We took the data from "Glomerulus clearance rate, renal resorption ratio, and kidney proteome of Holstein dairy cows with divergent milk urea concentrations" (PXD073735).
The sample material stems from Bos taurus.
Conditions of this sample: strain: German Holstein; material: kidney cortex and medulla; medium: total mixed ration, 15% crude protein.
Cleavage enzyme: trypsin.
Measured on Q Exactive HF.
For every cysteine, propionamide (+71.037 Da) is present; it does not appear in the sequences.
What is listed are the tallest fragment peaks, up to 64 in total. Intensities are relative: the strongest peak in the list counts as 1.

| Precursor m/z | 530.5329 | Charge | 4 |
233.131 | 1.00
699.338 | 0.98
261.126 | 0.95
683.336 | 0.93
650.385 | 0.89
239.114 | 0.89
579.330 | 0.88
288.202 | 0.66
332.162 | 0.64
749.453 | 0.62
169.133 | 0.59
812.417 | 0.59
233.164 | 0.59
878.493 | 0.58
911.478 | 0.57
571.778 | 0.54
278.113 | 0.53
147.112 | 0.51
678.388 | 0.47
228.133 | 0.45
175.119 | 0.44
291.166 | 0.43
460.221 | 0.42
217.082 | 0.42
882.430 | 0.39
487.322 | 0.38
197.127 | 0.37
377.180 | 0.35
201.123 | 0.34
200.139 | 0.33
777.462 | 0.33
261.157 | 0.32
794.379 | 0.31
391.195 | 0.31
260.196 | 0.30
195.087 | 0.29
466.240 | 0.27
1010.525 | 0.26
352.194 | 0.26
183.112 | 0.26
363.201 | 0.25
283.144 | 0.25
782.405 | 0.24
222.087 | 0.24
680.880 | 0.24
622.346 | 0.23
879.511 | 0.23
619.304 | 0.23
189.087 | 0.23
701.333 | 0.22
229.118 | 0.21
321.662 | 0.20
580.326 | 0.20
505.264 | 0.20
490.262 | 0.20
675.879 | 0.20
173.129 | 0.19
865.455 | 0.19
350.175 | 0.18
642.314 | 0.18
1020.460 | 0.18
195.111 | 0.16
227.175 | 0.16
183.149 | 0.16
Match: M[+15.9949]LAQPLKDNDVEVYNIIK
Chance of being right: 99%
Mods: oxidation on M1; Formula: C94H155N23O30S; Calculated mass: 2118.1031 Da; Error: -0.3 ppm; Share of listed intensity explained: 36%; Protein match: Serine hydroxymethyltransferase, cytosolic (SHMT1, Q5E9P9); Protein positions: 21-38; Taxon: Bos taurus; Observed mass: 2118.102 Da
Fragment assignments:
233.131 a2
261.126 b2
683.336 internal PLKDND
650.385 y5
332.162 b3
749.453 y6
878.493 y7
571.778 b10(2+)
147.112 y1
460.221 b4
487.322 y4
197.127 b2-CH4SO
377.180 internal VYN
391.195 internal YNI
260.196 y2
505.264 b9-H2O(2+)
490.262 internal VYNI